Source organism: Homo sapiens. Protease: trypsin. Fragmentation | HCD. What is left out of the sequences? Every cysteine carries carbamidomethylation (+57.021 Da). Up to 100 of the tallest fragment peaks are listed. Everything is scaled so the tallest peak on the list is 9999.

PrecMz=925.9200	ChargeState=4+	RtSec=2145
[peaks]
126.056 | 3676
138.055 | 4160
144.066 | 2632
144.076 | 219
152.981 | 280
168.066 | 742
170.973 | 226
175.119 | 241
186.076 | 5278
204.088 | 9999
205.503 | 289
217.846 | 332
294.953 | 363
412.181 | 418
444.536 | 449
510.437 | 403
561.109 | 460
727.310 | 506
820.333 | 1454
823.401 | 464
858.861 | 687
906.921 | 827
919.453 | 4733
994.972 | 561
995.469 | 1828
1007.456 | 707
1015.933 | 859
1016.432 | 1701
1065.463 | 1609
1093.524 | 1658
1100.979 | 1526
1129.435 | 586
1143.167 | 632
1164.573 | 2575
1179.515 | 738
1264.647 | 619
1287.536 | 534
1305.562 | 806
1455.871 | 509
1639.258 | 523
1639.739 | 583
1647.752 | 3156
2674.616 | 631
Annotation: 919.453: y8, 1093.524: y10, 1164.573: y11, 994.972: y19²⁺, 1639.739: b31²⁺, 995.469: y19²⁺ isotope
Best candidate: LHREFHHGPDPTDTAPGEQAQDVASSPPESSFQK via the M+1 peak - toss-up; else LHREFHHGPDPTDTAPGEQ[Deamidated]AQDVASSPPESSFQK - long shot; else LHREFHHGPDPTDTAPGEQAQ[Deamidated]DVASSPPESSFQK - long shot